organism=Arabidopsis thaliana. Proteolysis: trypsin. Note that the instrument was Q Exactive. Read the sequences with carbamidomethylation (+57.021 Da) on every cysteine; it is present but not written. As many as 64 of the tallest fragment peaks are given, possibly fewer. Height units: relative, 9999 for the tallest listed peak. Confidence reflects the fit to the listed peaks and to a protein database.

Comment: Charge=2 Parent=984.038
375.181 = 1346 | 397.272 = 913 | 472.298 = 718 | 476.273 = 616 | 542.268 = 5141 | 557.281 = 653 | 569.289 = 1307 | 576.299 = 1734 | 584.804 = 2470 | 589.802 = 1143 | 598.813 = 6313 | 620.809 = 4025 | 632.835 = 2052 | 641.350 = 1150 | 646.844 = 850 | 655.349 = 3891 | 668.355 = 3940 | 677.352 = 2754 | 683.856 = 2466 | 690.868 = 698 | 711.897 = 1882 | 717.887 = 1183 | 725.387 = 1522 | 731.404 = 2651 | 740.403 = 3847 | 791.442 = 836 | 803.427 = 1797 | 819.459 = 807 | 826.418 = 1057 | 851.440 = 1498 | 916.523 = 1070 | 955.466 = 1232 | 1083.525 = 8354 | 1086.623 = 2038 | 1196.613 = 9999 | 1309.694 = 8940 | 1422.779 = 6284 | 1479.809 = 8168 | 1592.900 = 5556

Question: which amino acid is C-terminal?
Glycine, i.e. G.

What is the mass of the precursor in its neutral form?
1966.061 Da, obtained as 2 × (m/z − 1.00728).

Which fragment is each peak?
1196.613: b11
1309.694: b12
1083.525: b10
1479.809: b14
598.813: b11^2
1422.779: b13
1592.900: b15
542.268: b10^2
668.355: b6
655.349: b12^2
740.403: b14^2
731.404: b14-H2O^2
711.897: b13^2
725.387: b7
375.181: y4
569.289: b5
955.466: b9
589.802: b11-H2O^2
826.418: b8
646.844: b12-NH3^2

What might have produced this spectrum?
{"LGHNFVGTEQILLGLIGEG": "very high"}

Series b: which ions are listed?
b5, b6, b7, b8, b9, b10, b11, b12, b13, b14 and b15.

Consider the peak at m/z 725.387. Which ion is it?
Peak m/z 725.387 -> b7: the first 7 residues (LGHNFVG), charge 1+.

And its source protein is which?
Chaperone protein ClpC1, chloroplastic (CLPC1, Q9FI56), residues 116 to 134; number of other genes with the same peptide: 4.

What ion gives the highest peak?
The m/z 1196.613 peak is b11, meaning the first 11 residues (LGHNFVGTEQI), charge 1+.